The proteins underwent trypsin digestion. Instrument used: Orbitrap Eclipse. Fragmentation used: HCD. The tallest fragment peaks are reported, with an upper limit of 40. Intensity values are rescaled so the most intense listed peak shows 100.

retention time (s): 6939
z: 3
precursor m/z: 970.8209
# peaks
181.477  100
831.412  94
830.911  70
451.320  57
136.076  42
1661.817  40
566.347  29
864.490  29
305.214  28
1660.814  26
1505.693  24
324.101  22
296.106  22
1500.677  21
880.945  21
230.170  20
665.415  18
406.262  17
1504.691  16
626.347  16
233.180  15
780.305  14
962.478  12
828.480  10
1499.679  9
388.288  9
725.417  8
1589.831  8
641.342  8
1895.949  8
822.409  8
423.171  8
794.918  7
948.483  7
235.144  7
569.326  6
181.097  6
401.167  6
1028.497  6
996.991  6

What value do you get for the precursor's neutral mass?
M = (m/z − 1.00728) × 3 = 2909.441 Da.

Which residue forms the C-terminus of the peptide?
Residue: lysine (K).

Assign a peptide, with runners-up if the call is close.
(tmtpro)-TYGVRPSSETYDVYC(cam)YVDK(tmtpro) 0.99

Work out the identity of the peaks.
  831.412 b12++ isotope
  830.911 b12++
  451.320 y1+
  136.076 imm. Y
  1661.817 b12+ isotope
  566.347 y2+
  864.490 b5-NH3+
  305.214 cleaved tag
  1660.814 b12+
  665.415 y3+
  406.262 b1+
  626.347 b3+
  828.480 y4+
  725.417 b4+
  641.342 b9++
  423.171 internal VYC(cam)
  569.326 b2+
  401.167 internal PSSE

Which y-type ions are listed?
y1, y2, y3 and y4.

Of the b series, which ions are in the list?
b1, b2, b3, b4, b9 and b12.

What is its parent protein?
Aggrecan core protein (Acan, Q61282, Mus musculus), residues 566 to 584.